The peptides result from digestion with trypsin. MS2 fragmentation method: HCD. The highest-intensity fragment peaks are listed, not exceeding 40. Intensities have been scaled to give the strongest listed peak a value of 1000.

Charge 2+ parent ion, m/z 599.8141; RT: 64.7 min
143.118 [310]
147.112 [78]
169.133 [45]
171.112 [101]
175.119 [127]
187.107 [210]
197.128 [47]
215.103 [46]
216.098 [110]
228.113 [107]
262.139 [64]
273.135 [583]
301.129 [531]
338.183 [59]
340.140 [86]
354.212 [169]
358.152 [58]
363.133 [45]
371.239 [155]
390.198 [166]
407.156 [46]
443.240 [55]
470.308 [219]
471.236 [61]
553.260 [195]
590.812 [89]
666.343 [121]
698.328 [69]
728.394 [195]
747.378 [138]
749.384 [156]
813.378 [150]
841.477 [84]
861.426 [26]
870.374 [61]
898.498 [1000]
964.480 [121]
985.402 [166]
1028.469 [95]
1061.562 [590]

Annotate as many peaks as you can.
m/z 175.119: y1
m/z 371.239: y3
m/z 470.308: y4
m/z 728.394: y6
m/z 841.477: y7
m/z 898.498: y8
m/z 1061.562: y9
m/z 301.129: b2
m/z 358.152: b3
m/z 471.236: b4
m/z 354.212: y3-NH3
m/z 340.140: b3-H2O
m/z 273.135: a2
m/z 443.240: a4
m/z 590.812: prec-H2O²⁺
m/z 169.133: int. VP-CO
m/z 197.128: int. VP

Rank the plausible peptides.
HYGIEEVPVR
Confidence: very strong, 99%
Likely interfering peptide: GISQM[+15.9949]IYGADK [z=2] - y1 147.112, b2 171.112, y2 262.139, y4 390.198, y5 553.260, y6 666.343, y7 813.378, y9 1028.469